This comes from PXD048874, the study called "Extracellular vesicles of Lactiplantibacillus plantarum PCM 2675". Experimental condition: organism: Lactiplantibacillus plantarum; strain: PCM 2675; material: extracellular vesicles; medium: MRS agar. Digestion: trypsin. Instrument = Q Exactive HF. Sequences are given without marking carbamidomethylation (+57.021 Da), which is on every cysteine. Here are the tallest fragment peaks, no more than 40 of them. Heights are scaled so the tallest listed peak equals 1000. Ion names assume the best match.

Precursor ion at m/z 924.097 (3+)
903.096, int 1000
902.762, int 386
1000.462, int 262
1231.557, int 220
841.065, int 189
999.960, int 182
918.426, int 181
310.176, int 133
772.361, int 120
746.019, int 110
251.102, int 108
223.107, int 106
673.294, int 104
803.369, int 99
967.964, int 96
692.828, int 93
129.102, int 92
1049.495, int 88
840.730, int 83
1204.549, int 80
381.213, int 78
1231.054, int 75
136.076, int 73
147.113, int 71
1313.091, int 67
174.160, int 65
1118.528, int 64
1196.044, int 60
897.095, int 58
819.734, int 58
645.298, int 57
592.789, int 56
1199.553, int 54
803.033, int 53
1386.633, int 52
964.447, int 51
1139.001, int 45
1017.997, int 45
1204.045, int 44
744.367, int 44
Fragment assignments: 129.102 -> y1-H2O; 136.076 -> immonium Y; 147.113 -> y1; 223.107 -> a2; 251.102 -> b2; 310.176 -> y2; 381.213 -> y3; 592.789 -> y10²⁺; 645.298 -> a6; 673.294 -> b6; 692.828 -> y12²⁺; 744.367 -> a7; 772.361 -> b7; 803.033 -> y22³⁺; 803.369 -> y22³⁺ isotope; 840.730 -> y23³⁺; 841.065 -> y23³⁺ isotope; 902.762 -> p-CH4SO³⁺; 903.096 -> p-CH4SO³⁺ isotope; 918.426 -> p-NH3³⁺; 964.447 -> y17²⁺; 967.964 -> y18-CH4SO²⁺; 999.960 -> y18²⁺; 1000.462 -> y18²⁺ isotope; 1049.495 -> y19²⁺; 1139.001 -> b21²⁺; 1204.045 -> y22²⁺; 1204.549 -> y22²⁺ isotope; 1231.054 -> b23²⁺; 1386.633 -> b13
Interpretation: SYLGDHVANSNIDAEGDRTM(+15.99)NLAYK
Probability correct: 0.90
Formula: C116H180N34O43S
Calculated mass: 2769.2664 Da
Backbone bonds with an ion: 11 of 24
Order taken from the database: S1-Y2, G4-H6, N9-D13, A14-E15, G16-N21